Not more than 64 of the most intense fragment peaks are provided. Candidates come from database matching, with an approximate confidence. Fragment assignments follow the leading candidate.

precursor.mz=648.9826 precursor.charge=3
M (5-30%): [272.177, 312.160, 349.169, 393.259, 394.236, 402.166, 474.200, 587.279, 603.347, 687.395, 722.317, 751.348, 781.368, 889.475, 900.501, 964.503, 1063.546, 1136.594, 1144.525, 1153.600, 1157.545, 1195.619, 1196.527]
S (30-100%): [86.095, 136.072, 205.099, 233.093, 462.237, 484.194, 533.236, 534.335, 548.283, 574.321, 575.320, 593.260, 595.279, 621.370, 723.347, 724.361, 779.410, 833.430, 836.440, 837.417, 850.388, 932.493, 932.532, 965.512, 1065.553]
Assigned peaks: 86.095 -> immonium L/I, 462.237 -> y_4, 534.335 -> b_5, 593.260 -> y_5, 621.370 -> b_6, 722.317 -> y_6, 850.388 -> y_7, 932.532 -> b_9
Best candidate: GILHLSPDVYQEMEASR [90%]
Modifications: none
Molecular formula: C84H133N23O28S
Calculated monoisotopic mass: 1943.9411 Da
Protein: Double-stranded RNA-binding protein Staufen homolog 2 (STAU2, Q9NUL3)
Location: 411-427
Taxon: Homo sapiens

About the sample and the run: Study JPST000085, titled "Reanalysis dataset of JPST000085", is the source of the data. Origin (species): Homo sapiens. iPSC (585A1) protein digest analysed without prefractionation on a 2-m monolithic silica C18 capillary column, TripleTOF 5600; searched with ProteinPilot, X!Tandem and Comet against UniProt/Swiss-Prot human, 1% FDR. Experimental condition: strain: 585A1 induced pluripotent stem cell line; material: cells. enzyme=trypsin. Data were collected on TripleTOF 5600.